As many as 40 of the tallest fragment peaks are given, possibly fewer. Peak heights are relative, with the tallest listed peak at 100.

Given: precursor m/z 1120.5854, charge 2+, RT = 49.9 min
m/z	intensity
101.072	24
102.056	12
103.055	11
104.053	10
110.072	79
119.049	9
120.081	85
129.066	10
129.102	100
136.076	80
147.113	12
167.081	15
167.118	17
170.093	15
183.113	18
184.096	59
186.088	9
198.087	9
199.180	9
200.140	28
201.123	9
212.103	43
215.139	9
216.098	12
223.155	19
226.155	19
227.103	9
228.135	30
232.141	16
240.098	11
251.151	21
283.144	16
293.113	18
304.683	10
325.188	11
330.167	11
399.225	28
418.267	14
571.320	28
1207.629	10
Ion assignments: 101.072 (Q immonium); 102.056 (E immonium); 104.053 (M immonium); 120.081 (F immonium)
Best match: GLKMAATFIGNSTAIQELFK[Succinyl] [low, 40%]; or GLK[Succinyl]MAATFIGNSTAIQELFK [very low, 20%]
The site of the modification is ambiguous.

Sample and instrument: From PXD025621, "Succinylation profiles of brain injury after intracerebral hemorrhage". The sample was taken from Mus musculus. The study asks how lysine succinylation of brain proteins changes after intracerebral hemorrhage in mice. Hemorrhage was induced by collagenase injection into the left striatum, with saline-injected sham controls. Brain tissue was taken 3 days later for label-free quantitative succinylproteomics, with three biological replicates per group. The sample: strain: C57BL/6; material: brain tissue; treatment: sham (saline injection); time: 3 days after surgery; extract: succinyllysine-enriched peptides. The digestion used trypsin. The measurements used Q Exactive HF as the mass spectrometer and HCD for fragmentation.